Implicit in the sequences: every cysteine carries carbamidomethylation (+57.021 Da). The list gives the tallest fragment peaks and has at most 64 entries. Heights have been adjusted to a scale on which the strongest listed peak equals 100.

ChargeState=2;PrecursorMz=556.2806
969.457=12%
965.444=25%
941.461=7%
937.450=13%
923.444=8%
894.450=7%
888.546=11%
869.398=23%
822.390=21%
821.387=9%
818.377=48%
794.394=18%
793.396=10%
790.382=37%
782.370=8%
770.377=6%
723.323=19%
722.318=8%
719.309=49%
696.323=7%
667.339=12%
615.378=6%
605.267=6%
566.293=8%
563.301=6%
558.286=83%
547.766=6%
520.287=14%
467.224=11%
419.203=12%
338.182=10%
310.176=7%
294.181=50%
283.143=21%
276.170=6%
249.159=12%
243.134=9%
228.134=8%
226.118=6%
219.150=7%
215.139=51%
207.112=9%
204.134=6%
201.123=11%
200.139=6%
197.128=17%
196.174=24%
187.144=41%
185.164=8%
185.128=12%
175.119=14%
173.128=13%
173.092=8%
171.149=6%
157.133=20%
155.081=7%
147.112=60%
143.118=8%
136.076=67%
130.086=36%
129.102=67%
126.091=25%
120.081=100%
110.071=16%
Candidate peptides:
1. RFDEGNVFK | secure, 98%
Mods: none | Molecular formula: C50H74N14O15 | Theoretical neutral mass: 1110.5458 Da | Mass error: +0.8 ppm | Share of listed intensity explained: 40% | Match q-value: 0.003 | Measured neutral mass: 1110.547 Da | Residues whose order the peaks leave open: R1-D3, E4-G5
Ions assigned:
969.457=12% "n/a"
965.444=25% "b8"
941.461=7% "n/a"
937.450=13% "a8"
923.444=8% "n/a"
894.450=7% "n/a"
888.546=11% "n/a"
869.398=23% "n/a"
822.390=21% "n/a"
821.387=9% "n/a"
818.377=48% "b7"
794.394=18% "n/a"
793.396=10% "n/a"
790.382=37% "a7"
782.370=8% "n/a"
770.377=6% "n/a"
723.323=19% "n/a"
722.318=8% "n/a"
719.309=49% "b6"
696.323=7% "n/a"
667.339=12% "n/a"
615.378=6% "n/a"
605.267=6% "b5"
566.293=8% "n/a"
563.301=6% "n/a"
558.286=83% "n/a"
547.766=6% "precursor-NH3²⁺"
520.287=14% "n/a"
467.224=11% "n/a"
419.203=12% "b3"
338.182=10% "n/a"
310.176=7% "n/a"
294.181=50% "y2"
283.143=21% "n/a"
276.170=6% "y2-H2O"
249.159=12% "n/a"
243.134=9% "n/a"
228.134=8% "n/a"
226.118=6% "n/a"
219.150=7% "n/a"
215.139=51% "n/a"
207.112=9% "n/a"
204.134=6% "n/a"
201.123=11% "n/a"
200.139=6% "n/a"
197.128=17% "n/a"
196.174=24% "n/a"
187.144=41% "n/a"
185.164=8% "n/a"
185.128=12% "n/a"
175.119=14% "n/a"
173.128=13% "n/a"
173.092=8% "n/a"
171.149=6% "n/a"
157.133=20% "n/a"
155.081=7% "n/a"
147.112=60% "y1"
143.118=8% "n/a"
136.076=67% "n/a"
130.086=36% "y1-NH3"
129.102=67% "y1-H2O"
126.091=25% "n/a"
120.081=100% "imm. F"
110.071=16% "n/a"

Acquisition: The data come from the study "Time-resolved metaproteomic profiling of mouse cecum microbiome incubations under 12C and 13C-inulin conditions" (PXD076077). Protease: trypsin. Note that the data were acquired on Orbitrap Fusion with HCD fragmentation.